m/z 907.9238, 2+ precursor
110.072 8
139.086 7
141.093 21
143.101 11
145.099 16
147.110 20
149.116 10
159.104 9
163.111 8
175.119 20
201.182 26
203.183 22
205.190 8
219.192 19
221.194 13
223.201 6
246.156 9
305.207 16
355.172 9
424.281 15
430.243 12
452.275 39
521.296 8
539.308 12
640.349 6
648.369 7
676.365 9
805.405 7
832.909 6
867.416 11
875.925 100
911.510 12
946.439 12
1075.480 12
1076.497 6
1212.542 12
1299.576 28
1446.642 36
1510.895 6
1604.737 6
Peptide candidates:
1) (itraq8)-FSHEC(cam)NLEM(ox)TAR [99%]
Mods: an iTRAQ 8-plex tag on the N-terminus, carbamidomethylation on C5 and oxidation on M9 | Calculated mass: 1813.8394 Da | Error: -3.5 ppm | Matched intensity: 42% | Backbone bonds with an ion: 6 of 11 | Protein: Angiotensin-converting enzyme (C7M84_002895, A0A3R7PPB7) | Position in protein: 8-19 | Organism: Penaeus vannamei | Order not fixed by the main ion series: C5-T10
Fragment annotation: 175.119 (y1+ +R); 246.156 (y2+ +A); 452.275 (b1+ +(itraq8)-F); 539.308 (b2+ +S); 676.365 (b3+ +H); 805.405 (b4+ +E); 1075.480 (y9-CH4SO+); 521.296 (b2-H2O+); 424.281 (a1+); 648.369 (a3+); 875.925 (precursor-CH4SO++); 110.072 (imm. H); 305.207 (tag ion)

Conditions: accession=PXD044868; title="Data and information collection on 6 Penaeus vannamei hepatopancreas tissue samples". Organism of origin: Penaeus vannamei. Conditions of this sample: material: hepatopancreas; treatment: white spot syndrome virus infection; time: 12 h post infection. The sample was digested using trypsin. The instrument in this experiment was Q Exactive HF.